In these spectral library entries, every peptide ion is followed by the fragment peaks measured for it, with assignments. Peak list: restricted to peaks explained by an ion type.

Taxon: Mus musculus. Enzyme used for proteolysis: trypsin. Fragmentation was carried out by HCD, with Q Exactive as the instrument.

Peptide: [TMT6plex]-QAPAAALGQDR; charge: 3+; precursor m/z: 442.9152
101.071[6%] [imm(Q)]
112.087[12%] [imm(R-NH3)]
115.086[11%] [internal AA-CO]
143.081[3%] [internal AA]
157.133[28%] [internal AL-CO]
158.092[13%] [y1-NH3]
169.097[4%] [internal AP]
175.119[76%] [y1]
185.128[13%] [internal AL]
186.087[9%] [internal GQ]
230.170[22%] [cleaved tag]
273.118[13%] [y2-NH3]
290.145[6%] [y2]
299.170[3%] [internal LGQ]
330.233[8%] [a1]
358.227[40%] [b1]
401.177[3%] [y3-NH3]
401.270[10%] [a2]
418.203[7%] [y3]
429.265[100%] [b2]
458.197[11%] [y4-NH3]
475.225[83%] [y4]
526.317[7%] [b3]
569.359[18%] [a4]
571.281[4%] [y5-NH3]
588.308[34%] [y5]
597.354[68%] [b4]
640.395[11%] [a5]
659.346[20%] [y6]
668.391[52%] [b5]
711.433[4%] [a6]
730.383[12%] [y7]
739.428[19%] [b6]
801.418[3%] [y8]
Probability: 0.99